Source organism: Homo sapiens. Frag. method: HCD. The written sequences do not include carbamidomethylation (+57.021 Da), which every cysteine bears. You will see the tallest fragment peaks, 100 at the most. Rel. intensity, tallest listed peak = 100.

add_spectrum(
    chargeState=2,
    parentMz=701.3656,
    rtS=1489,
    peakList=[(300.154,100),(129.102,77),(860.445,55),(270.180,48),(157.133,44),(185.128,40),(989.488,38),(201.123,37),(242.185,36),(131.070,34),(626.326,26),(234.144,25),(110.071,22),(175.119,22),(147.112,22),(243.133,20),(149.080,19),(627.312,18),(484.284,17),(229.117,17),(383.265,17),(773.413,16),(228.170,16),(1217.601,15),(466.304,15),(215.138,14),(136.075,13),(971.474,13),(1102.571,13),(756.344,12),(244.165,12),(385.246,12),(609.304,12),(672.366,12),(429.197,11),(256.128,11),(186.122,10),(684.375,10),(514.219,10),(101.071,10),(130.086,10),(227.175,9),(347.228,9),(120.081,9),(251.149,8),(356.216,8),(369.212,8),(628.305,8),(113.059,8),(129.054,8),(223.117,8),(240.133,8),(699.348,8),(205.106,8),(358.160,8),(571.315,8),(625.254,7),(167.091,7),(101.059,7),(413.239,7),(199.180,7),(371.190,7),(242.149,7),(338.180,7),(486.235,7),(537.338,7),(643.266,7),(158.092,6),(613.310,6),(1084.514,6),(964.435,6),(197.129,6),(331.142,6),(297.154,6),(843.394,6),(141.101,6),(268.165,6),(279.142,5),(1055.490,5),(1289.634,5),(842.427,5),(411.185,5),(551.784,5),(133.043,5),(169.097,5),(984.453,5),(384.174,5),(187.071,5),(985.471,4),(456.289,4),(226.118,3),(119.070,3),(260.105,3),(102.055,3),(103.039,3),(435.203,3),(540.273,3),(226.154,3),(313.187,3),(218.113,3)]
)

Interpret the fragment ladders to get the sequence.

The precursor, m/z 701.3656 with charge state 2+, has neutral mass 1400.717 Da.

y series from the C-terminal end, starting value H2O + H+ (19.018):
y1 147.112: +128.094 = K
y2 234.144: +87.032 = S
y3 347.228: +113.084 = L/I
y4 484.284: +137.056 = H
y5 571.315: +87.031 = S
y6 672.366: +101.051 = T
y7 773.413: +101.047 = T
y8 860.445: +87.032 = S
y9 989.488: +129.043 = E
y10 1102.571: +113.083 = L/I
y11 1217.601: +115.030 = D
Subtracting the last y ion from MH+: 184.12 = possibly A + L/I

b series | from N-terminus | start H+ (1.007):
b2 185.128: +184.121 = possibly A + L/I
b3 300.154: +115.026 = D
b4 413.239: +113.085 = L/I
b ion 1055.490: +642.251 = a gap of unknown composition
MH+ minus water minus the last b ion: 328.22 = a gap of unknown composition

Reading, N- to C-terminus: [184.121 Da]DLESTTSHLSK (unresolved stretches are given as masses). L = Leu or Ile.

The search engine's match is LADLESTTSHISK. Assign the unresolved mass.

LA weighs 184.121, for the gap of 184.121.
Calculated mass 1400.715 Da; observed 1400.717 Da.

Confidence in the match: 99%
Interpreted peaks: 147.112 = y1, 234.144 = y2, 347.228 = y3, 484.284 = y4, 571.315 = y5, 672.366 = y6, 773.413 = y7, 860.445 = y8, 989.488 = y9, 1102.571 = y10, 551.784 = y10^2+, 1217.601 = y11, 609.304 = y11^2+, 185.128 = b2, 300.154 = b3, 413.239 = b4, 1055.490 = b10, 628.305 = b12^2+, 129.102 = y1-H2O, 130.086 = y1-NH3, 842.427 = y8-H2O, 971.474 = y9-H2O, 157.133 = a2, 385.246 = a4, 338.180 = int SHI, 358.160 = int DLE, 429.197 = int ADLE, 102.055 = imm(E), 110.071 = imm(H)